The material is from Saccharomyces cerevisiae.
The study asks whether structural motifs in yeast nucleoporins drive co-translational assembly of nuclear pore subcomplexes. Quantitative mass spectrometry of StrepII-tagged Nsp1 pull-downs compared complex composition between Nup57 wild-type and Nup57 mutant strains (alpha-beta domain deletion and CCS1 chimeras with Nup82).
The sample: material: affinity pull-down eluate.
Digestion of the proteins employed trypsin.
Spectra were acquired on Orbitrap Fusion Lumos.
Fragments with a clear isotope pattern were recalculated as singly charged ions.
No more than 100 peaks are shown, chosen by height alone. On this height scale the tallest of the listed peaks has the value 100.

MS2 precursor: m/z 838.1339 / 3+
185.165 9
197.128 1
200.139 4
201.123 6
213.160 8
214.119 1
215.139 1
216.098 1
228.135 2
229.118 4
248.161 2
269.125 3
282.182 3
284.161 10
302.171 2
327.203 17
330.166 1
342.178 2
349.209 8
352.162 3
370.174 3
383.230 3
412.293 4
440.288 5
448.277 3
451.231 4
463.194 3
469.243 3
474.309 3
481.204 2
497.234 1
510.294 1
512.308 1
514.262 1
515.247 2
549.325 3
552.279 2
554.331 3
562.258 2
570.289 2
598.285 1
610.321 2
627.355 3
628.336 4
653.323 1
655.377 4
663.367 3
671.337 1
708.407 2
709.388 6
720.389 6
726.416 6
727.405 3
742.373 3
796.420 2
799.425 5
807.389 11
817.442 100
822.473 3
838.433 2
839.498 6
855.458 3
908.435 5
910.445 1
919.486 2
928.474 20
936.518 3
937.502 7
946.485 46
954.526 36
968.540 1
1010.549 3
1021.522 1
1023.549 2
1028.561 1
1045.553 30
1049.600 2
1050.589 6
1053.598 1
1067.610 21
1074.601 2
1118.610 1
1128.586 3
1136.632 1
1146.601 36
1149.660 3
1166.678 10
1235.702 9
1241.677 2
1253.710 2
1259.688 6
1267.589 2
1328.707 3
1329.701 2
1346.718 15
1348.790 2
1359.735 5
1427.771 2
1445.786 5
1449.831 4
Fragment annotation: 248.161 (y2 +TK) | 349.209 (y3 +T) | 448.277 (y4 +V) | 549.325 (y5 +T) | 663.367 (y6 +N) | 720.389 (y7 +G) | 817.442 (y8 +P) | 946.485 (y9 +E) | 1045.553 (y10 +V) | 1146.601 (y11 +T) | 1259.688 (y12 +L) | 1346.718 (y13 +S) | 1445.786 (y14 +V) | 213.160 (b2 +IV) | 327.203 (b3 +N) | 440.288 (b4 +I) | 554.331 (b5 +N) | 655.377 (b6 +T) | 726.416 (b7 +A) | 954.526 (b9 +LD) | 1067.610 (b10 +I) | 1166.678 (b11 +V) | 1253.710 (b12 +S) | 799.425 (y8-H2O) | 928.474 (y9-H2O) | 1128.586 (y11-H2O) | 1241.677 (y12-H2O) | 1328.707 (y13-H2O) | 1427.771 (y14-H2O) | 708.407 (b7-H2O) | 709.388 (b7-NH3) | 822.473 (b8-NH3) | 936.518 (b9-H2O) | 937.502 (b9-NH3) | 1049.600 (b10-H2O) | 1050.589 (b10-NH3) | 1149.660 (b11-NH3) | 1235.702 (b12-H2O) | 1348.790 (b13-H2O) | 1449.831 (b14-H2O) | 185.165 (a2) | 412.293 (a4) | 197.128 (int(LT-H2O)) | 200.139 (int(NI-CO)) | 201.123 (int(SL)) | 214.119 (int(VN)) | 215.139 (int(LT)) | 216.098 (int(NT)) | 228.135 (int(NI)) | 229.118 (int(LD)) | 269.125 (int(PGN)) | 284.161 (int(SLT-H2O)) | 302.171 (int(SLT)) | 330.166 (int(TVE)) | 342.178 (int(NIN)) | 370.174 (int(PGNT)) | 469.243 (int(PGNTV)) | 570.289 (int(PGNTVT)) | 1329.701 (y13-H2O 13C)
Putative peptide: IVNINTALDIVSLTVEPGNTVTTK, probability 99%
Modified residues: none; Chemical formula: C110H190N28O38; Theoretical neutral mass: 2511.3796 Da; Precursor error: +0.1 ppm; Backbone bonds with an ion: 20 of 23; Protein's organism: Saccharomyces cerevisiae; Neutral mass: 2511.380 Da; Stretches of unproven order: I1-V2, L8-D9, T23-K24